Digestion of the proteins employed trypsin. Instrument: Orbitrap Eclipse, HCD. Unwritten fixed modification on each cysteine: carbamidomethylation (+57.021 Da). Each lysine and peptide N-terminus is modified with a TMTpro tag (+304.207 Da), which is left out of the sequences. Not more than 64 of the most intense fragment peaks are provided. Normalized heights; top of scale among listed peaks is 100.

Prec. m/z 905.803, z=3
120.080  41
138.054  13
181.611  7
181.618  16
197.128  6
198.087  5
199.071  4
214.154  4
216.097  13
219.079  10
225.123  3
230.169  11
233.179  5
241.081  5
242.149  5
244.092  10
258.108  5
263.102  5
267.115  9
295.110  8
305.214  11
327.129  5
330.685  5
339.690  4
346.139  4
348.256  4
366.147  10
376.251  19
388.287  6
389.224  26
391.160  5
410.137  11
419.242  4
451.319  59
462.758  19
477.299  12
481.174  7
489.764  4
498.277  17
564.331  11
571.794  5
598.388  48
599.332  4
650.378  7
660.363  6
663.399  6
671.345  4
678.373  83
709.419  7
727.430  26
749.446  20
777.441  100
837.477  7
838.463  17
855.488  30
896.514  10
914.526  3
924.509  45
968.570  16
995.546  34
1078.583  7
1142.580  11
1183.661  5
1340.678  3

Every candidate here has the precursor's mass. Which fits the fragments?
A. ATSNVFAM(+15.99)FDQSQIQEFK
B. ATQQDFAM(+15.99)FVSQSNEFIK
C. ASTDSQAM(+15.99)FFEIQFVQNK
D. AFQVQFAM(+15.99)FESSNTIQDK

ATSNVFAM(+15.99)FDQSQIQEFK, option A.

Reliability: almost certain
Peaks accounted for: 451.319: y1; 598.388: y2; 727.430: y3; 855.488: y4; 968.570: y5; 1183.661: y7; 376.251: b1; 477.299: b2; 564.331: b3; 678.373: b4; 777.441: b5; 924.509: b6; 995.546: b7; 1142.580: b8; 709.419: y3-H2O; 837.477: y4-H2O; 838.463: y4-NH3; 419.242: y4-H2O++; 660.363: b4-H2O; 1078.583: b8-CH4SO; 1340.678: b10-CH4SO; 348.256: a1; 650.378: a4; 749.446: a5; 896.514: a6; 198.087: int QS-H2O; 214.154: int QI-CO; 216.097: int QS; 219.079: int AM(+15.99); 242.149: int QI; 244.092: int DQ; 258.108: int QE; 263.102: int FD; 267.115: int M(+15.99)F-CO; 295.110: int M(+15.99)F; 366.147: int FAM(+15.99); 391.160: int FDQ; 410.137: int M(+15.99)FD; 481.174: int AM(+15.99)FD; 120.080: imm F; 305.214: cleaved tag